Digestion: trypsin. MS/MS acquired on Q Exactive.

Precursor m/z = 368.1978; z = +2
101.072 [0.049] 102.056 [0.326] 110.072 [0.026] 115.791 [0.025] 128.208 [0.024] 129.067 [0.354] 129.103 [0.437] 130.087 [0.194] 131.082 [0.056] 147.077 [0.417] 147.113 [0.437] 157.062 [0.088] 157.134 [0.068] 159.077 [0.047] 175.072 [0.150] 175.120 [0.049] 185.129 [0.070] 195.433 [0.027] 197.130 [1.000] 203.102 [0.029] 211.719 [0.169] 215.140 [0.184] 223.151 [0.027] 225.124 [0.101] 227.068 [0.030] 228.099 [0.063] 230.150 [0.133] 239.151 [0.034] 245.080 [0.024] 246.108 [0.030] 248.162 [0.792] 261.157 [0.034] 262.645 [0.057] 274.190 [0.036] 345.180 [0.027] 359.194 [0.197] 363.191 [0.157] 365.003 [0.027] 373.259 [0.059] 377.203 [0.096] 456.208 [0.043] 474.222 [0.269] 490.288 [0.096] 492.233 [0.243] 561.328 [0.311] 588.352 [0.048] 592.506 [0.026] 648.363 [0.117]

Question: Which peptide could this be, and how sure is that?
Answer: SSAIETK
Certainty: very high
Not ruled out: none

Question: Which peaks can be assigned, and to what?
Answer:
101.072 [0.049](?) 102.056 [0.326](imm. E) 110.072 [0.026](?) 115.791 [0.025](?) 128.208 [0.024](?) 129.067 [0.354](?) 129.103 [0.437](y1-H2O) 130.087 [0.194](y1-NH3) 131.082 [0.056](internal SA-CO) 147.077 [0.417](a2) 147.113 [0.437](y1) 157.062 [0.088](b2-H2O) 157.134 [0.068](internal AI-CO) 159.077 [0.047](internal SA) 175.072 [0.150](b2) 175.120 [0.049](?) 185.129 [0.070](internal AI) 195.433 [0.027](?) 197.130 [1.000](?) 203.102 [0.029](?) 211.719 [0.169](?) 215.140 [0.184](?) 223.151 [0.027](?) 225.124 [0.101](?) 227.068 [0.030](?) 228.099 [0.063](b3-H2O) 230.150 [0.133](y2-H2O) 239.151 [0.034](?) 245.080 [0.024](?) 246.108 [0.030](b3) 248.162 [0.792](y2) 261.157 [0.034](?) 262.645 [0.057](?) 274.190 [0.036](?) 345.180 [0.027](?) 359.194 [0.197](b4) 363.191 [0.157](?) 365.003 [0.027](?) 373.259 [0.059](?) 377.203 [0.096](y3) 456.208 [0.043](?) 474.222 [0.269](?) 490.288 [0.096](y4) 492.233 [0.243](?) 561.328 [0.311](y5) 588.352 [0.048](?) 592.506 [0.026](?) 648.363 [0.117](y6)